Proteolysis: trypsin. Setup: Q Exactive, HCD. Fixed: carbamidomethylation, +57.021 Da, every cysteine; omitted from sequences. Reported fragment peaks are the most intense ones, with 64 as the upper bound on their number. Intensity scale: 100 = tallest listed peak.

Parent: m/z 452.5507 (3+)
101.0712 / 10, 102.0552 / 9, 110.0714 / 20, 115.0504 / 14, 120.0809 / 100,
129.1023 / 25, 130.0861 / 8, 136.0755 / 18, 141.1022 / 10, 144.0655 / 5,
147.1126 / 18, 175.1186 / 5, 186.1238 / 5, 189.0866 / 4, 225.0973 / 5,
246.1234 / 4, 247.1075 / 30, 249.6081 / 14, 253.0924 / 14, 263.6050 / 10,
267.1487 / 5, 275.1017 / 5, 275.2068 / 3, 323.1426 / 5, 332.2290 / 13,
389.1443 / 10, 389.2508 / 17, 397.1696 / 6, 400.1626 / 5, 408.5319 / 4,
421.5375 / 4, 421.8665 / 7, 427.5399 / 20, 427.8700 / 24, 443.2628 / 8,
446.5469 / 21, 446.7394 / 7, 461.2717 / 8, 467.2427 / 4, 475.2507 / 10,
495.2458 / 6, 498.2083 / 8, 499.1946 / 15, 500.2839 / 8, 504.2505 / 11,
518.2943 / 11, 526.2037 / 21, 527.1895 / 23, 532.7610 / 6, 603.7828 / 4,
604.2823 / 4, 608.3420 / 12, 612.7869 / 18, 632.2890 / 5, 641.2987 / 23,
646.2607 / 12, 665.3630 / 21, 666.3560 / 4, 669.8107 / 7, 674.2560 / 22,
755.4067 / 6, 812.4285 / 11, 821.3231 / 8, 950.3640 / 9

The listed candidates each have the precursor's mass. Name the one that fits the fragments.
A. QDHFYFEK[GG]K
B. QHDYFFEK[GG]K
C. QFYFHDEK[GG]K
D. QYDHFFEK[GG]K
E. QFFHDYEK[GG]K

QYDHFFEK[GG]K, choice D.

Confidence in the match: confident
Fragment ions: 120.08 is immonium F, 129.10 is y(1)-H2O, 527.19 is b(4)-NH3, 674.26 is b(5)-NH3, 665.36 is y(4), 526.20 is b(4)-H2O, 446.55 is prec-H2O 3+, 110.07 is immonium H, 136.08 is immonium Y, 147.11 is y(1), 389.25 is y(2), 253.09 is internal DH, 518.29 is y(3), 812.43 is y(5), 475.25 is y(6) 2+, 263.61 is b(4)-H2O 2+, 389.14 is b(3)-H2O, 101.07 is a(1), 950.36 is b(7)-NH3, 102.06 is immonium E, 821.32 is b(6)-NH3, 130.09 is y(1)-NH3, 500.28 is y(3)-H2O, 532.76 is y(7) 2+, 225.10 is internal DH-CO, 275.10 is b(2)-NH3, 400.16 is internal DHF